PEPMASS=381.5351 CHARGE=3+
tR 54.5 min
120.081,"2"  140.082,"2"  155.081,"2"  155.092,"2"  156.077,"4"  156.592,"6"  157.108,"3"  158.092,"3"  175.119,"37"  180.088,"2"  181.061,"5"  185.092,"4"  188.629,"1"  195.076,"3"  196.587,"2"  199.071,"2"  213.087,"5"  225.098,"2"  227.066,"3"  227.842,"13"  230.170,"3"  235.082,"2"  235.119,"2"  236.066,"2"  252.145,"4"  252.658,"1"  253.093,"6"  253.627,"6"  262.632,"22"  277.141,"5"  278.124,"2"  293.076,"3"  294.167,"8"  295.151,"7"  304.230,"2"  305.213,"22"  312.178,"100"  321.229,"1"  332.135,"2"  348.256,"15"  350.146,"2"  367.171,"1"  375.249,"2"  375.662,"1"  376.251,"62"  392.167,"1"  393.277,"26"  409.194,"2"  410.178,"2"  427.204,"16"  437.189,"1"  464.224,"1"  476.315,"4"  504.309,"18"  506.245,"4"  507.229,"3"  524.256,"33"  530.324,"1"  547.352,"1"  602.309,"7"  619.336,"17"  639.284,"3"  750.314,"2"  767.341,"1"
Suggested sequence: [TMTpro]-AQDPDHR
P(correct): 99%
Modifications: a TMTpro tag on the N-terminus; Monoisotopic mass: 1141.5801 Da; Error: +3.0 ppm; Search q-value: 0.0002; From protein: Ceramide transfer protein (CERT1, Q9Y5P4); Protein positions: 99-105; Organism: Homo sapiens; Residues the ladder does not order: none
Fragment ions: y2^2 = 156.592, y1-18 = 157.108, y1-17 = 158.092, y1 = 175.119, DP-28 internal = 185.092, DP internal = 213.087, DH-28 internal = 225.098, DH internal = 253.093, y4-18^2 = 253.627, y4^2 = 262.632, y2-18 = 294.167, y2-17 = 295.151, cleaved tag = 305.213, y2 = 312.178, a1 = 348.256, PDH internal = 350.146, y6-17^2 = 375.662, b1 = 376.251, y3-18 = 409.194, y3-17 = 410.178, y3 = 427.204, a2 = 476.315, b2 = 504.309, y4-18 = 506.245, y4-17 = 507.229, y4 = 524.256, b3-17 = 602.309, b3 = 619.336, y5 = 639.284, y6-17 = 750.314, y6 = 767.341

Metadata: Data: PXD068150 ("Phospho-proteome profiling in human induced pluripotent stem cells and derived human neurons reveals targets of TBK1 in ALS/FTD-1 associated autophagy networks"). Species sampled: Homo sapiens. The sample: method: TMTpro 18-plex, Orbitrap HCD MS2. Protease: trypsin. The spectra were recorded with HCD fragmentation.